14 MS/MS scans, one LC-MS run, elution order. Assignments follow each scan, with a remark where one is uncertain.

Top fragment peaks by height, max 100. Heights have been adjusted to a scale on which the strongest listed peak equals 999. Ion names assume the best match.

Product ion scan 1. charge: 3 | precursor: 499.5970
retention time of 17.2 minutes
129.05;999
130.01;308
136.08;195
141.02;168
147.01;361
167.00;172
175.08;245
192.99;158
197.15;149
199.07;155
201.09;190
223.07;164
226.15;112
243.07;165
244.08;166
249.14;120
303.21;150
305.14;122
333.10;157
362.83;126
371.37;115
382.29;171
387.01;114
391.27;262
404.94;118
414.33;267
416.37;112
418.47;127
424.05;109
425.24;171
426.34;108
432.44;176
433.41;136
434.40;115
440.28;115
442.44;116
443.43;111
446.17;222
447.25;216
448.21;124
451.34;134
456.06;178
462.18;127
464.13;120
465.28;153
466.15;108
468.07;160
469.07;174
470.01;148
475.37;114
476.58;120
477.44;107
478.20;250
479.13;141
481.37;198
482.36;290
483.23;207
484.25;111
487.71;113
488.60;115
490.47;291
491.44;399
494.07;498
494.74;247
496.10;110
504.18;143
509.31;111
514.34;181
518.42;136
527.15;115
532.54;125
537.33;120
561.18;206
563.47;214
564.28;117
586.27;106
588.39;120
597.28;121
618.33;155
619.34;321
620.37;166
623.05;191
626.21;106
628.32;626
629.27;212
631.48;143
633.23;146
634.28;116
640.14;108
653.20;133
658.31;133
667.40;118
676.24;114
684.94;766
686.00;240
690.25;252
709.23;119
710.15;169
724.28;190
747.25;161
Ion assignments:
129.05  y1-H2O+
147.01  y1+
305.14  y3+
371.37  b3+
414.33  y7++
504.18  y5+
514.34  y9++
628.32  y11++
633.23  y6+
684.94  y12++
Candidates:
1. KLEVAEH[+57.0215]EAQSAK: 50%
2. KLEVAE[+57.0215]HEAQSAK: 10%
3. KLEVAEHE[+57.0215]AQSAK: 10%
Same sequence; the site is what is uncertain.
Observed mass: 1495.769 Da

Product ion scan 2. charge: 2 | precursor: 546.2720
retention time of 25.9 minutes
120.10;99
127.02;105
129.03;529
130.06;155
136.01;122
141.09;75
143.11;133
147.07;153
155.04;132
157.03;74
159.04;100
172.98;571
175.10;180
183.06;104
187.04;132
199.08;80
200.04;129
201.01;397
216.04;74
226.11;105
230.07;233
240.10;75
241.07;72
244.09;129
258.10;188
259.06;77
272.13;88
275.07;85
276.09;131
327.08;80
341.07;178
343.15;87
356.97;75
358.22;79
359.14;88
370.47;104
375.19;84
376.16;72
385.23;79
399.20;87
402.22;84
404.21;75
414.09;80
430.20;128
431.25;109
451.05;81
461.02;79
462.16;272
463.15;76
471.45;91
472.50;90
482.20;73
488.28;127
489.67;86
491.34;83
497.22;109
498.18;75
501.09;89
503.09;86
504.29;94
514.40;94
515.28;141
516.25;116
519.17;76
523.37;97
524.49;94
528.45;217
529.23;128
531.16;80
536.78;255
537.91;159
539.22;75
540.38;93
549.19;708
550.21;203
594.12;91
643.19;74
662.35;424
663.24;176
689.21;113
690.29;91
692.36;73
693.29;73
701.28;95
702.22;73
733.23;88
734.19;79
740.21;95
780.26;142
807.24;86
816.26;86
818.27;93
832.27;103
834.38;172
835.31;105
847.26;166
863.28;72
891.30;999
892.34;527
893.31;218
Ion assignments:
157.03  y1-H2O+
172.98  a2+
175.10  y1+
183.06  b2-H2O+
201.01  b2+
230.07  a3+
240.10  b3-H2O+
258.10  b3+
275.07  y5++
276.09  y2+
358.22  y3-NH3+
375.19  y3+
430.20  b4+
462.16  y4+
463.15  y4+ 13C
531.16  y5-H2O+
549.19  y5+
550.21  y5+ 13C
662.35  y6+
663.24  y6+ 13C
816.26  b8+
834.38  y7+
835.31  y7+ 13C
891.30  y8+
892.34  y8+ 13C
Candidates:
1. AEGD[+57.0215]LSSVTR: 85%
Mass error: +3.6 ppm
Observed mass: 1090.529 Da

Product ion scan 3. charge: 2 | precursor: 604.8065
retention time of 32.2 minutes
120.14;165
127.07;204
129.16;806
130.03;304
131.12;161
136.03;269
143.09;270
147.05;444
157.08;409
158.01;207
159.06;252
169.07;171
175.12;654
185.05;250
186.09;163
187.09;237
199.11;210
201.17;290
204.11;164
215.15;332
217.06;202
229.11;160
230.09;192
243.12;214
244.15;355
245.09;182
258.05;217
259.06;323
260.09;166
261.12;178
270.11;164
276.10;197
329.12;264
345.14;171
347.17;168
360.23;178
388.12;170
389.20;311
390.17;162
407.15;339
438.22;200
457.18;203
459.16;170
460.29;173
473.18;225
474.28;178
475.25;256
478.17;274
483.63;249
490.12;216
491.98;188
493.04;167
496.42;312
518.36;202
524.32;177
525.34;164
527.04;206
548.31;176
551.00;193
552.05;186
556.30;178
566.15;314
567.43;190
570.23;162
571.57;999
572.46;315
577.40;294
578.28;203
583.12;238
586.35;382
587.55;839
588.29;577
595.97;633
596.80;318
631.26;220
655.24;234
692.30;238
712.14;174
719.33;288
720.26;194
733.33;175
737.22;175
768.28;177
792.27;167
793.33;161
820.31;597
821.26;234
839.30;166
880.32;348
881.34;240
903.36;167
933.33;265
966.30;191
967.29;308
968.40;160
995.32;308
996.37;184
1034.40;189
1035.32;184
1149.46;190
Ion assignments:
120.14  imm. F
129.16  a1+
157.08  y1-H2O+
175.12  y1+
276.10  y2+
329.12  b2+
389.20  y3+
459.16  b3-NH3+
518.36  y4+
595.97  prec-H2O++
733.33  y6+
820.31  b6+
821.26  b6+ 13C
880.32  y7+
881.34  y7+ 13C
933.33  b7+
1034.40  b8+
Candidates:
1. RD[+57.0215]FQSELTR: 55%
2. [+57.0215]-RDFQSELTR: 20%
Same sequence; the site is what is uncertain.
Observed mass: 1207.598 Da

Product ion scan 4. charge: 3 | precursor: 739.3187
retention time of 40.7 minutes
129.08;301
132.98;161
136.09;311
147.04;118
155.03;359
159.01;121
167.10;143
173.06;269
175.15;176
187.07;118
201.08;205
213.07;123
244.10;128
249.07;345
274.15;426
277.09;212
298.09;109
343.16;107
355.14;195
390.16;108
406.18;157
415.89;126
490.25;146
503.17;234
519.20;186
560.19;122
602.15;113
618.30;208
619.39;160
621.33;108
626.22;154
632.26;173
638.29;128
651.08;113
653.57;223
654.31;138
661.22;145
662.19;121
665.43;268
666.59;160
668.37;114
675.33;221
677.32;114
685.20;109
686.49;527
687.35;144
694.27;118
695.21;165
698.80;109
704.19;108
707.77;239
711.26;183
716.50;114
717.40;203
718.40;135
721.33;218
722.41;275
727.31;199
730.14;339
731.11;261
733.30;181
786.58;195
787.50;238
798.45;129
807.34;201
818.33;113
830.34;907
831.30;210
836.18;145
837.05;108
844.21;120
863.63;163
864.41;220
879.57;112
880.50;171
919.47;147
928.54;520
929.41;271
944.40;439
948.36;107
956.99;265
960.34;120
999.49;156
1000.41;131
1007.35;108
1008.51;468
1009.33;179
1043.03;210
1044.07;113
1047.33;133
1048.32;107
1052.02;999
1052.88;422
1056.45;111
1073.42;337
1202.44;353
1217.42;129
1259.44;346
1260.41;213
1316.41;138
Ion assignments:
173.06  a2+
175.15  y1+
201.08  b2+
274.15  y2+
343.16  b3-H2O+
490.25  b4+
503.17  y4+
618.30  y5+
717.40  y6+
727.31  y12++
807.34  y13++
928.54  y15++
960.34  y8+
1008.51  y16++
1047.33  y9+
1048.32  y9+ 13C
1052.02  y17++
1259.44  y11+
1260.41  y11+ 13C
Candidates:
1. ISC[+57.0215]ELC[+57.0215]H[+57.0215]PDSENVDNDVR: 55%
2. ISC[+57.0215]ELC[+57.0215]HPD[+57.0215]SENVDNDVR: 15%
Same sequence; the site is what is uncertain.
Observed mass: 2214.934 Da

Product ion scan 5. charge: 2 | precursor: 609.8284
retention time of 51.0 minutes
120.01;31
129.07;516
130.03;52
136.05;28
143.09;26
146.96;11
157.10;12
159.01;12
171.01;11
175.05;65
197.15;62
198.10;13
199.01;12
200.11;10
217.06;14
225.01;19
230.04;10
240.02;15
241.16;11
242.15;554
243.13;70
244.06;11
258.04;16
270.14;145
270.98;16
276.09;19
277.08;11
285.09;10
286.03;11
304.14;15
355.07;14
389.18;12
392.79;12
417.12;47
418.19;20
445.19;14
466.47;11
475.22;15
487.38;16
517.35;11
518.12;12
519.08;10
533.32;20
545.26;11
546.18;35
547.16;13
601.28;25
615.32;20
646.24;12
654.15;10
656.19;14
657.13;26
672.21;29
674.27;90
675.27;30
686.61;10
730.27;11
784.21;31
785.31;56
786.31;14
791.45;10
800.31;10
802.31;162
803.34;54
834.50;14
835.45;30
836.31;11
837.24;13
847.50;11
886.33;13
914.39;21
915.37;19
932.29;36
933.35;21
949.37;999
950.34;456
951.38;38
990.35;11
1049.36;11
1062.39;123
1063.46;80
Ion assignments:
120.01  imm. F
129.07  a1+
175.05  y1+
242.15  a2+
270.14  b2+
546.18  y4+
547.16  y4+ 13C
674.27  y5+
675.27  y5+ 13C
802.31  y6+ or b6+
932.29  y7-NH3+
933.35  y7-NH3+ 13C
949.37  y7+
950.34  y7+ 13C
1062.39  y8+
1063.46  y8+ 13C
Candidates:
1. [+57.0215]-VIFQQEIER: 85%
Mass error: +1.5 ppm
Observed mass: 1217.642 Da

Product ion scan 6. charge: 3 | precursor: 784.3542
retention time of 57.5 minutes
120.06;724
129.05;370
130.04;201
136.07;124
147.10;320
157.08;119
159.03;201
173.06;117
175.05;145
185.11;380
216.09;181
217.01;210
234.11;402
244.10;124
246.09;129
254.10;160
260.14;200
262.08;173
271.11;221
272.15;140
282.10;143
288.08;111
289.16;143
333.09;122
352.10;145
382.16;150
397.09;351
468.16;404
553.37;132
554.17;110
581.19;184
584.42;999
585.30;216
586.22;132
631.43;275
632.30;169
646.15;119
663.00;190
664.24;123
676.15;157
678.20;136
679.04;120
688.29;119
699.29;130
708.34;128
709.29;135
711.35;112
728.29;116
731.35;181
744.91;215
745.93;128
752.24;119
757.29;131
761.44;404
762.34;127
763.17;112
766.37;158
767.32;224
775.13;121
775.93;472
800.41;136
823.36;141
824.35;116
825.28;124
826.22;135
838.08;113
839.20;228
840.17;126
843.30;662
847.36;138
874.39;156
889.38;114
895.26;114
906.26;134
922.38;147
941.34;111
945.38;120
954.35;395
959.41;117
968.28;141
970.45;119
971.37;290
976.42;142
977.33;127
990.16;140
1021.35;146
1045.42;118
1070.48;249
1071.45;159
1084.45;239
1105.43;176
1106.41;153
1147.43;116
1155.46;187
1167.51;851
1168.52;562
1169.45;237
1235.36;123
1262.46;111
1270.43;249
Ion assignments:
120.06  imm. F
129.05  y1-H2O+
136.07  imm. Y
147.10  y1+
234.11  a2+
244.10  b2-H2O+
260.14  y2+
262.08  b2+
631.43  b11++
688.29  y12++ or b12++
744.91  y13++
838.08  y14++
959.41  b8-NH3+ or y8-NH3+
976.42  y8+ or b8+
1045.42  y18++
1147.43  y10+
1262.46  y11+
Candidates:
1. FNDDGQE[+57.0215]LIDGNHYASEEIK: 25%
2. FND[+57.0215]DGQELIDGNHYASEEIK: 20%
3. [+57.0215]-FNDDGQELIDGNHYASEEIK: 20%
4. FNDD[+57.0215]GQELIDGNHYASEEIK: 10%
Same sequence; the site is what is uncertain.
Observed mass: 2350.041 Da

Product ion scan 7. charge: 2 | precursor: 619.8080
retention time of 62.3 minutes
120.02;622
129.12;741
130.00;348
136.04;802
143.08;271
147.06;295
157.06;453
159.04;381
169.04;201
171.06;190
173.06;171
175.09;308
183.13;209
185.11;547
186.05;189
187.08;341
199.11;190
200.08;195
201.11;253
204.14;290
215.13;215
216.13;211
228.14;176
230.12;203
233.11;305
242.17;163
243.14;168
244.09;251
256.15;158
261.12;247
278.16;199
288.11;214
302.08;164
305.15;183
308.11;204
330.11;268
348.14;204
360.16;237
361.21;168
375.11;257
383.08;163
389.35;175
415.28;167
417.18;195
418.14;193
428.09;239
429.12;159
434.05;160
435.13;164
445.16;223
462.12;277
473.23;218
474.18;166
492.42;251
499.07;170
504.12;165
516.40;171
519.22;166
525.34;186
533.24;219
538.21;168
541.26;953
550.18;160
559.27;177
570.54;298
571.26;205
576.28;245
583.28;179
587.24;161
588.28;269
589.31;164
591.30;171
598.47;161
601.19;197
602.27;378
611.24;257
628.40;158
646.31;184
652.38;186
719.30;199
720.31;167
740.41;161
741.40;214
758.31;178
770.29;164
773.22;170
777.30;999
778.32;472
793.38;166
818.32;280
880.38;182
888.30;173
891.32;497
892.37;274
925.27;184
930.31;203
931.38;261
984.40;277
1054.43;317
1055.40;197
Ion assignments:
120.02  imm. F
129.12  y1-H2O+
136.04  imm. Y
147.06  y1+
157.06  a2+
185.11  b2+
230.12  y2-H2O+
330.11  b3-H2O+
348.14  b3+
361.21  y3+
445.16  b4-NH3+
462.12  b4+
533.24  y4+
559.27  b5+
777.30  y6+
778.32  y6+ 13C
891.32  y7+
892.37  y7+ 13C
1054.43  y8+
1055.40  y8+ 13C
Candidates:
1. SPYNPFD[+57.0215]LTK: 65%
Observed mass: 1237.601 Da

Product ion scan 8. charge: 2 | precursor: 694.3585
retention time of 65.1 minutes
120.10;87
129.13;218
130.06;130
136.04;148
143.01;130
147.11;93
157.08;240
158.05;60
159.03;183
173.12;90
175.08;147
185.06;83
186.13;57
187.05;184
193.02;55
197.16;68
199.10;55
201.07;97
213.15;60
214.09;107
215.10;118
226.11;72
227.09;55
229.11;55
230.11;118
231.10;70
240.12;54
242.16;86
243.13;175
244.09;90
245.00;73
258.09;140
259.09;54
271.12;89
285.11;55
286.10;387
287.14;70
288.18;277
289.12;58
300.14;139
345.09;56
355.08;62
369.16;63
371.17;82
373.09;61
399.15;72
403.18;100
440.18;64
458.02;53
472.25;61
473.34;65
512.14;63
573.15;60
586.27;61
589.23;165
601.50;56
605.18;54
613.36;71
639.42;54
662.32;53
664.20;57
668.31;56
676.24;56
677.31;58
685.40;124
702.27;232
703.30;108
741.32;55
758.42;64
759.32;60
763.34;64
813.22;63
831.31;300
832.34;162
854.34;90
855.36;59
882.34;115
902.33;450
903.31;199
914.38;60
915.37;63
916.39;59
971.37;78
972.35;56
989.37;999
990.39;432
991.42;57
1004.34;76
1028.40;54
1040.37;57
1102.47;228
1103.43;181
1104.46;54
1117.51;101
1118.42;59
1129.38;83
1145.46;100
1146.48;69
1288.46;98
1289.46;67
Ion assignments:
129.13  a2+
157.08  b2+ or y1-H2O+
175.08  y1+
258.09  a3+
271.12  y2-NH3+
286.10  b3+
288.18  y2+
371.17  a4+
399.15  b4+
403.18  y3+
589.23  y4+
668.31  b7-H2O+
685.40  prec-H2O++
702.27  y5+
703.30  y5+ 13C
831.31  y6+
832.34  y6+ 13C
902.33  y7+
903.31  y7+ 13C
971.37  y8-H2O+
989.37  y8+
990.39  y8+ 13C
1102.47  y9+
1103.43  y9+ 13C
1288.46  y11+
1289.46  y11+ 13C
Candidates:
1. VGELSAELE[+57.0215]DLR: 65%
2. VGELSAELED[+57.0215]LR: 10%
Same sequence; the site is what is uncertain.
Observed mass: 1386.702 Da

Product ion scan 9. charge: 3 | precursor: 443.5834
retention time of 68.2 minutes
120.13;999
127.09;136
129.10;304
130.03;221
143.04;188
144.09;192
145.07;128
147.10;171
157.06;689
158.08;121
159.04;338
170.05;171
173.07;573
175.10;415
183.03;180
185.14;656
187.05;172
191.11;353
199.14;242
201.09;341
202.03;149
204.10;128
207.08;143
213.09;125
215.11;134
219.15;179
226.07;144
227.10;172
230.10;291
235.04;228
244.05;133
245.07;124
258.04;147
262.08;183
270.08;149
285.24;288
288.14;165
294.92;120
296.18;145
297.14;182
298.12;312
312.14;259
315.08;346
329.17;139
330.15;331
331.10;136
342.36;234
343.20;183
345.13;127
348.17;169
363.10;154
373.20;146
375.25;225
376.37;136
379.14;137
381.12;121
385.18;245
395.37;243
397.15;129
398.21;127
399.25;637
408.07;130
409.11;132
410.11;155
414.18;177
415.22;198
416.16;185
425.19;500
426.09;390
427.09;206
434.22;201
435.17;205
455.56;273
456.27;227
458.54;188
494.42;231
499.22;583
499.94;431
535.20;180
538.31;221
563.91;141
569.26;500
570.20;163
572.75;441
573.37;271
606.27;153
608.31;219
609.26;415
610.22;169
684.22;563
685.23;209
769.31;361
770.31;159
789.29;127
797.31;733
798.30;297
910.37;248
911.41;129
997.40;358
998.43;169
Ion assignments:
120.13  imm. F
157.06  a2+ or y1-H2O+
175.10  y1+
185.14  b2+
262.08  y2+
375.25  y3+
399.25  y6++
499.22  y8++
569.26  y4+
570.20  y4+ 13C
572.75  y9++
608.31  y10++
684.22  y5+
685.23  y5+ 13C
797.31  y6+
798.30  y6+ 13C
910.37  y7+
911.41  y7+ 13C
997.40  y8+
998.43  y8+ 13C
Candidates:
1. LAFSILDH[+57.0215]LSR: 90%
Mass error: +2.7 ppm
Observed mass: 1327.728 Da

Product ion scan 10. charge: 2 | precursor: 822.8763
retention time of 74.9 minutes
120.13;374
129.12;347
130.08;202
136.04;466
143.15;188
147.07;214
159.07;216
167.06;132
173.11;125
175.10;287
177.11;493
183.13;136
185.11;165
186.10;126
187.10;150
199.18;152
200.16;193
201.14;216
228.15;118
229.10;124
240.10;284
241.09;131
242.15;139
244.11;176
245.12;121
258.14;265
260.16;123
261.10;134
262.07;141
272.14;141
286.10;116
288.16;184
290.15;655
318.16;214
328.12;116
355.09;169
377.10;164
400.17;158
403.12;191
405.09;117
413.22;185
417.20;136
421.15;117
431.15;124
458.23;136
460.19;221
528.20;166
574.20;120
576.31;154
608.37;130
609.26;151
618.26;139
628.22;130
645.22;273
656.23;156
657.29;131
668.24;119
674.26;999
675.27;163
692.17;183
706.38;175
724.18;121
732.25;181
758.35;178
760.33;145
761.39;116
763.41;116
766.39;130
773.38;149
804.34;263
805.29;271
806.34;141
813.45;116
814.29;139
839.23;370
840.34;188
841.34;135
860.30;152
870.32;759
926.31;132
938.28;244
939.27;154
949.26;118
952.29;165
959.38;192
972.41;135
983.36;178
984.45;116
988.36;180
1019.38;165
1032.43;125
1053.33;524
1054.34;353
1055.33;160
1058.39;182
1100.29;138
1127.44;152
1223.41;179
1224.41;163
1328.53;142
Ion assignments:
120.13  imm. F
136.04  imm. Y
175.10  y1+
240.10  b2-H2O+
258.14  b2+
288.16  y2+
400.17  y3-NH3+
403.12  b3-H2O+
417.20  y3+
421.15  b3+
460.19  b4-H2O+
574.20  b5-NH3+
674.26  y5-H2O+
675.27  y5-H2O+ 13C
692.17  y5+
706.38  b6+
805.29  b7+
806.34  b7+ 13C
813.45  prec-H2O++
839.23  y6+
840.34  y6+ 13C
938.28  y7+
939.27  y7+ 13C
952.29  b8+
1053.33  y8+
1054.34  y8+ 13C
1223.41  y10+
1224.41  y10+ 13C
Candidates:
1. EQYGIDVFC[+57.0215]DEIR isolated at M+1: 99%
Observed mass: 1643.738 Da (M+1 peak)

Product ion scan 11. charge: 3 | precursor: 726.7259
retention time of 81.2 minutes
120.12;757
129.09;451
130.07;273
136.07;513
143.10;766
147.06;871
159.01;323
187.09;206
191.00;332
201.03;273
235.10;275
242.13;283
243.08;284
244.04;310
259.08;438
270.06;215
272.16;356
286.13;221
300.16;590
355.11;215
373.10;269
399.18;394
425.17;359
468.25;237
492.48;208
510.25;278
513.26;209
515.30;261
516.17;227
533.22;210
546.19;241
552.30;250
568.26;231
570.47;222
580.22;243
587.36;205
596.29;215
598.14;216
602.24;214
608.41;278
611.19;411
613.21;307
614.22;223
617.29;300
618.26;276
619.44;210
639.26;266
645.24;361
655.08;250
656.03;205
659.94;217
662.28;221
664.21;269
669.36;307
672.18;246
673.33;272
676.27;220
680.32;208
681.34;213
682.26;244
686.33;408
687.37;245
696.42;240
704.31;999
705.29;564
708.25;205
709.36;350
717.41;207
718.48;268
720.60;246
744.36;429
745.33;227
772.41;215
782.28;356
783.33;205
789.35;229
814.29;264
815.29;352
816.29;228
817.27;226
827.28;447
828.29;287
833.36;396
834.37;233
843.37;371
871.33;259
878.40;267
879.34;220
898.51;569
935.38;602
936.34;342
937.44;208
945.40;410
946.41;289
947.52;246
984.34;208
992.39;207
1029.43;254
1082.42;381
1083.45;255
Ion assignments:
120.12  imm. F
129.09  y1-H2O+
143.10  a1+
147.06  y1+
187.09  y3++
272.16  a2+
300.16  b2+
355.11  y3-H2O+
373.10  y3+
399.18  b3+
510.25  y4+
546.19  b4+
580.22  y10++
608.41  b11-H2O++
617.29  b5+ or b11++
686.33  b6-H2O+ or y6-H2O+
704.31  y6+ or b6+
833.36  b7-H2O+
834.37  b7-H2O+ 13C
945.40  y8+
946.41  y8+ 13C
Candidates:
1. [+57.0215]-IEVFASFPATIIQPPHPEK: 65%
2. IE[+57.0215]VFASFPATIIQPPHPEK: 5%
Same sequence; the site is what is uncertain.
Observed mass: 2177.156 Da

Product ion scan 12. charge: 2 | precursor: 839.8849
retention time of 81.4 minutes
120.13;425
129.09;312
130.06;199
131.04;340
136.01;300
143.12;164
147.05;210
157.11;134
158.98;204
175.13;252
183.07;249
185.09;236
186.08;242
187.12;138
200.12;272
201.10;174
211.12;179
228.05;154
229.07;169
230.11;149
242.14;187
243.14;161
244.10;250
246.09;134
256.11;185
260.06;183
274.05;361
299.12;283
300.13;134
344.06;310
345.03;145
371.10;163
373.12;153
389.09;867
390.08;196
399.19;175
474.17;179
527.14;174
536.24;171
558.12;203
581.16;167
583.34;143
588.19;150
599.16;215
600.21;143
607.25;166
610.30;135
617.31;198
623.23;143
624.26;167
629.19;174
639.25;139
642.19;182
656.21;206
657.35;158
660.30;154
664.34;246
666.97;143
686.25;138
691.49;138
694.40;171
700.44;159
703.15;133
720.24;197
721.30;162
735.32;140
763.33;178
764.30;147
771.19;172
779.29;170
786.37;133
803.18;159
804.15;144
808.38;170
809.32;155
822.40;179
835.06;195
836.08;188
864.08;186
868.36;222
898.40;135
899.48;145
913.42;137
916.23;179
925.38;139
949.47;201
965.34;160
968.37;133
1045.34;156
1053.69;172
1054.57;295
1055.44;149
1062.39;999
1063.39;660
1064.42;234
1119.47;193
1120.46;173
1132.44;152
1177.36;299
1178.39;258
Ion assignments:
120.13  imm. F
129.09  y1-H2O+
131.04  a1+
147.05  y1+
242.14  y2-H2O+
246.09  a2+
256.11  b2-H2O+
260.06  y2+
274.05  b2+
371.10  b3-H2O+
389.09  b3+
390.08  b3+ 13C
474.17  a4+
536.24  y4+
599.16  b5-H2O+
617.31  b5+
664.34  y5+
779.29  y6+
965.34  y7+
1062.39  y8+
1063.39  y8+ 13C
Candidates:
1. [+57.0215]-TDDIDPWDQEFLK: 50%
2. TD[+57.0215]DIDPWDQEFLK: 20%
Same sequence; the site is what is uncertain.
Observed mass: 1677.755 Da

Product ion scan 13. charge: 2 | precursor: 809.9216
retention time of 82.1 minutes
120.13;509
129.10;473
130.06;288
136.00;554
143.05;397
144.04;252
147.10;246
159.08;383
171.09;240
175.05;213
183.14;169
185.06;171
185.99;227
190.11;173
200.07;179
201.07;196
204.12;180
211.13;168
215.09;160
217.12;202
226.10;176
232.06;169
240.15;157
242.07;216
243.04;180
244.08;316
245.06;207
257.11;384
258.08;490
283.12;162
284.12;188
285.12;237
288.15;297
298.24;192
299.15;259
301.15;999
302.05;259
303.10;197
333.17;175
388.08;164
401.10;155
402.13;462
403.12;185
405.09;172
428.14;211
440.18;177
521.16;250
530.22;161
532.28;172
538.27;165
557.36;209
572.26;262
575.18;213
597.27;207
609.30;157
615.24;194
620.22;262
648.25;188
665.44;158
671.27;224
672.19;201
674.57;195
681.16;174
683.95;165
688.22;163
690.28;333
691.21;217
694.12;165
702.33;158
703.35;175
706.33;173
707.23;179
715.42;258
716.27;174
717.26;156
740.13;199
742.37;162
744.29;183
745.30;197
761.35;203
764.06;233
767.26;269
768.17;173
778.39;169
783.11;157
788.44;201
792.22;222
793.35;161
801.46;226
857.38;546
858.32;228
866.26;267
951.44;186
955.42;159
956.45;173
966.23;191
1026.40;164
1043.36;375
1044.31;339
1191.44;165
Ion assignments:
120.13  imm. F
129.10  y1-H2O+
143.05  a2+
147.10  y1+
159.08  imm. W
171.09  b2+
204.12  y2+
283.12  y3-H2O+
284.12  y3-NH3+
299.15  b3+
301.15  y3+
402.13  y4+
428.14  b4+
572.26  y6+
575.18  b5+
671.27  y7+
744.29  b6-NH3+
761.35  b6+
857.38  y9+
858.32  y9+ 13C
1043.36  y10+
Candidates:
1. GLQEFWGEVGLTPGK isolated at M+1: 99%
Observed mass: 1617.829 Da (M+1 peak)

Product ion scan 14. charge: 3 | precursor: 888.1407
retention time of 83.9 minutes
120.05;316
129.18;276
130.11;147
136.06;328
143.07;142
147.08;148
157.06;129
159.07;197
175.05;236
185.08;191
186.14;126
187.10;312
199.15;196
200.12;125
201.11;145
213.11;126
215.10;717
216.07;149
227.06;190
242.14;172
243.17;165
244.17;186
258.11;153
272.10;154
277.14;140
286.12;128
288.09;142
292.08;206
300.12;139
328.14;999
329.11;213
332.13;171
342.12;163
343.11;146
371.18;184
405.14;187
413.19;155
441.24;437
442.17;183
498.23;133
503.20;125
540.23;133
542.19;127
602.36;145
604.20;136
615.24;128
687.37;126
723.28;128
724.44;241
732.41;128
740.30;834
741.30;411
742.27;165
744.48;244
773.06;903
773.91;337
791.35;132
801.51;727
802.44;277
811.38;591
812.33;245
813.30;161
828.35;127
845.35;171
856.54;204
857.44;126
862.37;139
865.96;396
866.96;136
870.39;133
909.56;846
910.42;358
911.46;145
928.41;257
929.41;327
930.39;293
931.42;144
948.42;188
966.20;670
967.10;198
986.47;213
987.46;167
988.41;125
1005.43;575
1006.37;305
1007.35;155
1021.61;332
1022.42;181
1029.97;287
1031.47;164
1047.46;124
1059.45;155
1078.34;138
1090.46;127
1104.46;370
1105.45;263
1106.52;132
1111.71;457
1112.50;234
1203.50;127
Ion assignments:
120.05  imm. F
136.06  imm. Y
157.06  y1-H2O+
175.05  y1+
187.10  a2+
215.10  b2+
272.10  y2-NH3+ or y5++
300.12  a3+
328.14  b3+
371.18  y3-NH3+ or y7++
413.19  a4+
441.24  b4+
542.19  y5+
604.20  b5+
723.28  y7-NH3+
724.44  y13++
732.41  b6+
740.30  y7+
741.30  y7+ 13C
773.06  y14++
801.51  y15++
811.38  y8+
812.33  y8+ 13C
828.35  b7-NH3+
845.35  b7+
865.96  y16++
909.56  y17++
966.20  y18++
1005.43  y9+
1006.37  y9+ 13C
1029.97  y19++
1104.46  y10+
1105.45  y10+ 13C
1111.71  y20++
1203.50  y11+
Candidates:
1. DVLLYQLSEGPPFVVH[+57.0215]APTGPVNR: 90%
Mass error: +3.3 ppm
Observed mass: 2661.400 Da

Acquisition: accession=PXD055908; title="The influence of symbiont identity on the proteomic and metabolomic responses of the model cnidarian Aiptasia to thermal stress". Source species: Exaiptasia diaphana. Sample details: material: host tissue fraction (symbionts removed). Proteins were cut into peptides with trypsin. Instrument and fragmentation method: Orbitrap Fusion Lumos, HCD. Fragment masses are of low resolution, good to about 0.5 m/z.